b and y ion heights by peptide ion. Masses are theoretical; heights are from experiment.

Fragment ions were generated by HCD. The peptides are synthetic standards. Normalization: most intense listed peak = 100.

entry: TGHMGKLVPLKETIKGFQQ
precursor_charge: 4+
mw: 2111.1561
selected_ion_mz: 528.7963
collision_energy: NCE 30
data:
  147.076: 97  # y1
  159.076: 6  # b2
  275.135: 2  # y2
  296.135: 40  # b3
  304.164: 2  # y5^2
  306.650: 13  # b6^2
  307.837: 2  # b9^3
  363.192: 34  # b7^2
  412.726: 100  # b8^2
  427.176: 19  # b4
  430.247: 6  # y11^3
  431.245: 9  # b12^3
  461.252: 14  # b9^2
  464.927: 3  # b13^3
  479.225: 2  # y4
  484.197: 12  # b5
  502.622: 3  # b14^3
  517.794: 20  # b10^2
  539.798: 14  # y9^2
  545.320: 2  # b15^3
  564.327: 8  # b16^3
  581.842: 10  # b11^2
  596.340: 5  # y10^2
  606.350: 4  # y16^3
  607.320: 18  # y5
  612.292: 35  # b6
  613.350: 9  # b17^3
  644.867: 92  # y11^2
  646.363: 18  # b12^2
  652.036: 5  # y17^3
  656.036: 16  # b18^3
  671.043: 6  # y18^3
  694.401: 13  # y12^2
  696.887: 11  # b13^2
  720.404: 7  # y6
  725.376: 35  # b7
  750.943: 2  # y13^2
  753.429: 10  # b14^2
  817.477: 3  # b15^2
  821.452: 12  # y7
  824.445: 43  # b8
  950.494: 12  # y8
  1034.582: 5  # b10
  1078.589: 5  # y9

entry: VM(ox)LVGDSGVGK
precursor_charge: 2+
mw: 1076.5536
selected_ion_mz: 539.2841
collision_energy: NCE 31
data:
  147.113: 3  # y1
  204.134: 20  # y2
  247.111: 100  # b2
  303.203: 5  # y3
  360.195: 44  # b3
  447.256: 27  # y5
  459.264: 4  # b4
  489.750: 13  # y10^2
  562.283: 6  # y6
  619.305: 67  # y7
  718.373: 55  # y8
  831.457: 84  # y9
  978.492: 5  # y10

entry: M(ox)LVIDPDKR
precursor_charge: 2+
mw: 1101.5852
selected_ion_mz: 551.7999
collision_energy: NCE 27
data:
  175.119: 9  # y1
  261.127: 57  # b2
  303.214: 66  # y2
  360.195: 100  # b3
  372.206: 3  # y6^2
  421.740: 21  # y7^2
  473.279: 10  # b4
  478.282: 5  # y8^2
  515.294: 78  # y4
  588.306: 16  # b5
  630.321: 36  # y5
  743.405: 83  # y6
  800.386: 8  # b7
  842.473: 59  # y7
  955.557: 6  # y8

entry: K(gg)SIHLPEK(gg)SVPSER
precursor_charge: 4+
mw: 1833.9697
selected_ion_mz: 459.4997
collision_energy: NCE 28
data:
  175.119: 3  # y1
  244.627: 22  # y4^2
  290.664: 3  # b4^2
  330.177: 1  # b2
  347.206: 4  # b5^2
  391.194: 8  # y3
  416.895: 1  # b9^3
  443.261: 1  # b3
  460.253: 2  # b7^2
  488.246: 100  # y4
  571.794: 8  # y9^2
  580.320: 10  # b4
  581.322: 6  # b8^2
  587.315: 5  # y5
  624.838: 3  # b9^2
  628.336: 3  # y10^2
  674.347: 5  # y6
  693.404: 8  # b5
  919.500: 2  # b7

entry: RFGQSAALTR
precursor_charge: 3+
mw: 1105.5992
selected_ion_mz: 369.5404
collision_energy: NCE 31
data:
  175.119: 30  # y1
  245.132: 3  # b4^2
  276.167: 31  # y2
  288.648: 2  # b5^2
  304.177: 12  # b2
  361.198: 29  # b3
  389.251: 52  # y3
  460.288: 100  # y4
  489.257: 37  # b4
  531.325: 21  # y5
  576.289: 31  # b5
  618.357: 15  # y6
  647.326: 11  # b6
  718.363: 5  # b7

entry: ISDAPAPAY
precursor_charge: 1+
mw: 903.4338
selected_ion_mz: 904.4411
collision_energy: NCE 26
data:
  253.118: 2  # y2
  316.150: 7  # b3
  350.171: 100  # y3
  387.187: 22  # b4
  421.208: 4  # y4
  484.240: 17  # b5
  518.261: 83  # y5
  555.277: 45  # b6
  589.298: 9  # y6
  652.330: 4  # b7
  704.325: 1  # y7
  723.367: 15  # b8
  791.357: 1  # y8

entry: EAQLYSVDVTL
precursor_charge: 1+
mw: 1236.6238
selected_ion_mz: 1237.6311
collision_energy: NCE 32
data:
  201.087: 4  # b2
  233.150: 4  # y2
  329.146: 100  # b3
  442.230: 49  # b4
  605.293: 17  # b5
  692.325: 9  # b6
  791.393: 3  # b7
  906.420: 3  # b8

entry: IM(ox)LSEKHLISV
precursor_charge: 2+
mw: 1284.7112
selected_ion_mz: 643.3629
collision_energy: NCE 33
data:
  118.086: 8  # y1
  205.118: 54  # y2
  261.127: 100  # b2
  318.202: 5  # y3
  374.211: 17  # b3
  428.223: 47  # b7^2
  456.761: 3  # y8^2
  461.243: 4  # b4
  484.765: 65  # b8^2
  513.303: 3  # y9^2
  541.307: 20  # b9^2
  568.345: 21  # y5
  584.823: 8  # b10^2
  586.821: 15  # y10^2
  590.285: 3  # b5
  696.440: 11  # y6
  718.380: 6  # b6
  825.483: 6  # y7
  855.439: 27  # b7
  912.515: 31  # y8
  968.523: 40  # b8
  1025.599: 43  # y9
  1081.607: 6  # b9
  1172.634: 7  # y10

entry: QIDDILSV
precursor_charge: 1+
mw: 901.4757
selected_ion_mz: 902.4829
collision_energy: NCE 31
data:
  205.118: 5  # y2
  242.150: 38  # b2
  318.202: 4  # y3
  357.177: 15  # b3
  472.204: 100  # b4
  585.288: 46  # b5
  698.372: 9  # b6
  785.404: 3  # b7